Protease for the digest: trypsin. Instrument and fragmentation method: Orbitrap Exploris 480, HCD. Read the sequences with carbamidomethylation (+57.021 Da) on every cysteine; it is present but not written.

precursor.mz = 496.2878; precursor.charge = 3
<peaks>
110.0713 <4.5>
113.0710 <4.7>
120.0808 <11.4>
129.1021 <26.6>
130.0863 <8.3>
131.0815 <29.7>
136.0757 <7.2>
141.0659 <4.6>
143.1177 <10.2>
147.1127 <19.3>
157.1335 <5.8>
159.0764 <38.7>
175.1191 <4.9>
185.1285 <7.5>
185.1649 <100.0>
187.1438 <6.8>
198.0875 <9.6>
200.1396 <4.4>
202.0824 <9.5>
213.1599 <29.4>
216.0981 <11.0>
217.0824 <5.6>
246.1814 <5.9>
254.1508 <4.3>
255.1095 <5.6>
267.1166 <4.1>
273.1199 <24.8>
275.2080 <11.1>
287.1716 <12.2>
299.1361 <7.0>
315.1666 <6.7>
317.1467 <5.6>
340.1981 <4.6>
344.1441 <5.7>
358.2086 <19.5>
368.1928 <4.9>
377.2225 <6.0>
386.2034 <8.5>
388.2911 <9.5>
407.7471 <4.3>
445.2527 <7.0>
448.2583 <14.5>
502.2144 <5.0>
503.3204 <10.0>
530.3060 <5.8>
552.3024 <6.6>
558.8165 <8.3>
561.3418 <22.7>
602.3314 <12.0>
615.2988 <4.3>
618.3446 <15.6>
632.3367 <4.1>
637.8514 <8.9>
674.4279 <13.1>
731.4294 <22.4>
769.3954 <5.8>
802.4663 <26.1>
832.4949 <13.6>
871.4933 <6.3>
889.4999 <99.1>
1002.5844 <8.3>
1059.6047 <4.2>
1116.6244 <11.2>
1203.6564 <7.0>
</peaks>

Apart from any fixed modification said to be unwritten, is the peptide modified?
No reportable modification.

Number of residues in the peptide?
15 residues long.

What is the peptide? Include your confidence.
{"VIASGGISALDDLKK": "very high"}

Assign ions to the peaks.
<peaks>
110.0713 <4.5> ?
113.0710 <4.7> ?
120.0808 <11.4> ?
129.1021 <26.6> y1-18
130.0863 <8.3> y1-17
131.0815 <29.7> int(AS-28)
136.0757 <7.2> ?
141.0659 <4.6> int(AS-18)
143.1177 <10.2> ?
147.1127 <19.3> y1
157.1335 <5.8> int(IA-28)
159.0764 <38.7> int(AS)
175.1191 <4.9> ?
185.1285 <7.5> int(IA)
185.1649 <100.0> a2
187.1438 <6.8> ?
198.0875 <9.6> int(ASG-18)
200.1396 <4.4> ?
202.0824 <9.5> int(SGG)
213.1599 <29.4> b2
216.0981 <11.0> int(ASG)
217.0824 <5.6> ?
246.1814 <5.9> ?
254.1508 <4.3> ?
255.1095 <5.6> ?
267.1166 <4.1> ?
273.1199 <24.8> int(ASGG)
275.2080 <11.1> y2
287.1716 <12.2> ?
299.1361 <7.0> ?
315.1666 <6.7> int(SGGI)
317.1467 <5.6> ?
340.1981 <4.6> ?
344.1441 <5.7> int(LDD)
358.2086 <19.5> ?
368.1928 <4.9> ?
377.2225 <6.0> ?
386.2034 <8.5> ?
388.2911 <9.5> y3
407.7471 <4.3> ?
445.2527 <7.0> y8^2+
448.2583 <14.5> ?
502.2144 <5.0> ?
503.3204 <10.0> y4
530.3060 <5.8> y10^2+
552.3024 <6.6> ?
558.8165 <8.3> y11^2+
561.3418 <22.7> ?
602.3314 <12.0> y12^2+
615.2988 <4.3> ?
618.3446 <15.6> y5
632.3367 <4.1> ?
637.8514 <8.9> y13^2+
674.4279 <13.1> ?
731.4294 <22.4> y6
769.3954 <5.8> ?
802.4663 <26.1> y7
832.4949 <13.6> ?
871.4933 <6.3> y8-18
889.4999 <99.1> y8
1002.5844 <8.3> y9
1059.6047 <4.2> y10
1116.6244 <11.2> y11
1203.6564 <7.0> y12
</peaks>

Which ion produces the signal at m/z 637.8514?
The ion y13^2+ accounts for m/z 637.8514: the last 13 residues (ASGGISALDDLKK), charge 2+.

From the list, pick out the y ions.
y1, y2, y3, y4, y5, y6, y7, y8, y9, y10, y11, y12 and y13.

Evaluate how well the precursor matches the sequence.
+0.9 ppm, based on a calculated m/z of 496.2874.

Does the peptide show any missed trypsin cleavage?
1 left uncut: after K14.